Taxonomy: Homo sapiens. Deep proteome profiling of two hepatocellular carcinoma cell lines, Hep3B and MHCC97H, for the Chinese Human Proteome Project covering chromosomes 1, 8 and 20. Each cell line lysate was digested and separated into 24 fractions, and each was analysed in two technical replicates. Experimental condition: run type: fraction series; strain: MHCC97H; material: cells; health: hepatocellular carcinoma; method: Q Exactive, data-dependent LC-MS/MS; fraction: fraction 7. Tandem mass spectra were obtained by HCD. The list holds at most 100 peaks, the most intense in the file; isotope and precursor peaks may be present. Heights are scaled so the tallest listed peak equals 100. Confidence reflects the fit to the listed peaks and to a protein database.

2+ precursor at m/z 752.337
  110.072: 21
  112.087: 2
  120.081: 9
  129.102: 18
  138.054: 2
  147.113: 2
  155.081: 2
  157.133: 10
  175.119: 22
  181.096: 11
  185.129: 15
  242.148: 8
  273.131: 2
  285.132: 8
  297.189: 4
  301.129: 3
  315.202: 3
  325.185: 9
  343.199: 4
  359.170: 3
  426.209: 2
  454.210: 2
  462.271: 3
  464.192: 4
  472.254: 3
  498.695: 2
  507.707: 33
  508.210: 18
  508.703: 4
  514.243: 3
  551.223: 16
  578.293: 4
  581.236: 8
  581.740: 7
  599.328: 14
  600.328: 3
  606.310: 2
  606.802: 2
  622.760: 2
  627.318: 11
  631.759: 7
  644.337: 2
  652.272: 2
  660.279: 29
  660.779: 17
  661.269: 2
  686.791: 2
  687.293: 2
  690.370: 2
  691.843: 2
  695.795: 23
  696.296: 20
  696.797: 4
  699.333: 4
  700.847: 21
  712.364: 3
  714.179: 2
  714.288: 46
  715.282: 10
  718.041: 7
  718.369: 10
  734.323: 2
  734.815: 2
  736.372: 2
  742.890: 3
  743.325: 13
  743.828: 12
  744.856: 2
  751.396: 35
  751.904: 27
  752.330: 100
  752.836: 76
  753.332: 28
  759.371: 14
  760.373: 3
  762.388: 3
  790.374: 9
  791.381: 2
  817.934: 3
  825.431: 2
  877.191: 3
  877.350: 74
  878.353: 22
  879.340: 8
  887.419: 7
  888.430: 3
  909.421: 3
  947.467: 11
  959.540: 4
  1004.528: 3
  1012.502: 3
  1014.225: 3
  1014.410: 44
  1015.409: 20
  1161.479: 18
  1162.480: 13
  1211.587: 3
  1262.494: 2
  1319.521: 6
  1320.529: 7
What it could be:
1. LAGTFHYYSC[Carbamidomethyl]ER (prob. 0.99)
Calculated mass: 1502.6612 Da
Intensity explained: 54%
Bonds covered: 10 of 11
Protein match: Sterol-4-alpha-carboxylate 3-dehydrogenase, decarboxylating (NSDHL, Q15738)
Location: 331-342
Precursor neutral mass: 1502.659 Da
Order not fixed by the main ion series: C10-E11
Peak labels: {"877.35": "y6", "714.29": "y5", "1014.41": "y7", "507.71": "y7++", "660.28": "y10++", "695.80": "y11++", "878.35": "y6 13C", "175.12": "y1", "110.07": "immonium H", "696.30": "y11++ 13C", "1015.41": "y7 13C", "1161.48": "y8", "508.21": "y7++ 13C", "660.78": "y10++ 13C", "551.22": "y4", "185.13": "b2", "599.33": "a6", "743.33": "parent-H2O++", "1162.48": "y8 13C", "743.83": "parent-H2O++ 13C", "627.32": "b6", "157.13": "a2", "325.19": "b4-H2O", "120.08": "immonium F", "285.13": "int FH", "581.24": "y8++", "242.15": "b3", "581.74": "y8++ 13C", "631.76": "y9++", "464.19": "y3", "343.20": "b4", "696.80": "y11++ 13C2", "315.20": "a4", "600.33": "a6 13C", "472.25": "b5-H2O", "301.13": "int HY", "498.70": "y7-H2O++", "622.76": "y9-H2O++", "112.09": "immonium R-NH3", "686.79": "y11-H2O++", "687.29": "y11-H2O++ 13C"}